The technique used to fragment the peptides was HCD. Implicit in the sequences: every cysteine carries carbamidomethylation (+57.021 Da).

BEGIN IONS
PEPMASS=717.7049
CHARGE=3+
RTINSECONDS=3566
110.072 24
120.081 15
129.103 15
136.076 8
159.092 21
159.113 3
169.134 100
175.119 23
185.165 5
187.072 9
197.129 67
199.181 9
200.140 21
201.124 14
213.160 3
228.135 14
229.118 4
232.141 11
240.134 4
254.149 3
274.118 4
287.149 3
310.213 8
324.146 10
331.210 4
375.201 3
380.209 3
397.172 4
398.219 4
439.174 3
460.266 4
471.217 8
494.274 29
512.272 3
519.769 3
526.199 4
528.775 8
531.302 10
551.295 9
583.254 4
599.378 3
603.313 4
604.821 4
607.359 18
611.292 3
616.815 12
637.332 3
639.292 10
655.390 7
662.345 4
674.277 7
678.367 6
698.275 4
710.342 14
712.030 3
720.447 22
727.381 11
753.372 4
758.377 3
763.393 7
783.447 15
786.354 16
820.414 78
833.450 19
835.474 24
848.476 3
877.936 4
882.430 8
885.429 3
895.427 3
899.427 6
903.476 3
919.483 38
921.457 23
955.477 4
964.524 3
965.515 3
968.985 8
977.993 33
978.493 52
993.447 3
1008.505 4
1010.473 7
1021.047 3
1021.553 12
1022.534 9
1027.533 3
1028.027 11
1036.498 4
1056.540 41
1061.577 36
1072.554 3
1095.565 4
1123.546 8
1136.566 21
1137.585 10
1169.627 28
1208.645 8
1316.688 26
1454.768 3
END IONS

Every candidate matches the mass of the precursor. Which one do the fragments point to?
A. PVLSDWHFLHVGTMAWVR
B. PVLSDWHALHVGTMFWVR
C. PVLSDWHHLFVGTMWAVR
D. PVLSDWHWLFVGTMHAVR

A.

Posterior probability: 0.99
Matched peaks: H immonium 110.072; F immonium 120.081; W immonium 159.092; a2 169.134; y1 175.119; int(VL-CO) 185.165; b2 197.129; int(LS) 201.124; int(VL) 213.160; b3 310.213; int(WH) 324.146; int(HFL) 398.219; int(DWH) 439.174; y3 460.266; int(WHF) 471.217; b5 512.272; y9-H2O^2 519.769; y9^2 528.775; y4 531.302; b10^2 616.815; y5 662.345; prec-NH3^3 712.030; y12^2 727.381; y6 763.393; y7 820.414; y14^2 877.936; y8 919.483; y15^2 921.457; y16-H2O^2 968.985; y16^2 977.993; y16^2 isotope 978.493; y17^2 1027.533; y9 1056.540; b9 1095.565; y10 1169.627; y11 1316.688